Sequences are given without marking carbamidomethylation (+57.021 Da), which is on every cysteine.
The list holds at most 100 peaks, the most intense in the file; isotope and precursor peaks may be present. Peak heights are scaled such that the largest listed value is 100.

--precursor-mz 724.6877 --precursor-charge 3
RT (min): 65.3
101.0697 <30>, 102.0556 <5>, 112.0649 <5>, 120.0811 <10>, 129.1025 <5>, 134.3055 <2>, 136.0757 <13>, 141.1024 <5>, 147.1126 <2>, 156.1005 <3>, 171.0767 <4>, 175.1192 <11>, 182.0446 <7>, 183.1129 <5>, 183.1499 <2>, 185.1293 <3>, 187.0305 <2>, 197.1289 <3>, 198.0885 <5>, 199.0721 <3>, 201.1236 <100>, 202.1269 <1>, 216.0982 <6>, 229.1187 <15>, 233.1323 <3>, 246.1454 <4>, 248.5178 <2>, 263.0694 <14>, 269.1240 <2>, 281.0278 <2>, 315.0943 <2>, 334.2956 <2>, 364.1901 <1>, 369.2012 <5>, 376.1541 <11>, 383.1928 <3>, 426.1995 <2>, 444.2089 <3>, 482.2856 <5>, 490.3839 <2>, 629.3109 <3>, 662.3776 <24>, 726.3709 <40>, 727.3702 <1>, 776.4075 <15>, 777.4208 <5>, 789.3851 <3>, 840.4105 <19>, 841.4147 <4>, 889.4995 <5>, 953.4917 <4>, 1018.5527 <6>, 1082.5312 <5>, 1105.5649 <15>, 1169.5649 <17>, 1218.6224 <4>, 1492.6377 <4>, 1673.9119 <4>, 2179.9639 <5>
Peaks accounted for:
101.0697: imm. Q
102.0556: imm. E
175.1192: y1
185.1293: int(AI)
198.0885: int(QS-H2O)
201.1236: a2
202.1269: a2 isotope
216.0982: int(QS)
229.1187: b2
233.1323: y4-NH3²⁺
263.0694: int(DM[Oxidation])
369.2012: y3
376.1541: int(IDM[Oxidation])
426.1995: b4-H2O
444.2089: b4
482.2856: y4
629.3109: y5
662.3776: y6-CH4SO
726.3709: y6
727.3702: y6 isotope
840.4105: y7
841.4147: y7 isotope
889.4995: y8-CH4SO
953.4917: y8
1082.5312: y9
1169.5649: y10
Candidate sequences:
1. DLQSAIDM[Oxidation]LSEINPM[Oxidation]LGHR - almost certain
Mods: oxidation on M8 and oxidation on M15 | Precursor mass error: +2.8 ppm | Backbone bonds with an ion: 11 of 18 | Neutral mass: 2171.041 Da

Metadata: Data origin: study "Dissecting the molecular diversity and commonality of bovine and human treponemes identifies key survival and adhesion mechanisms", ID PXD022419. Conditions of this sample: organism: Treponema pedis; material: cell pellet. The protein sample was treated with trypsin for digestion. The instrument used was Q Exactive.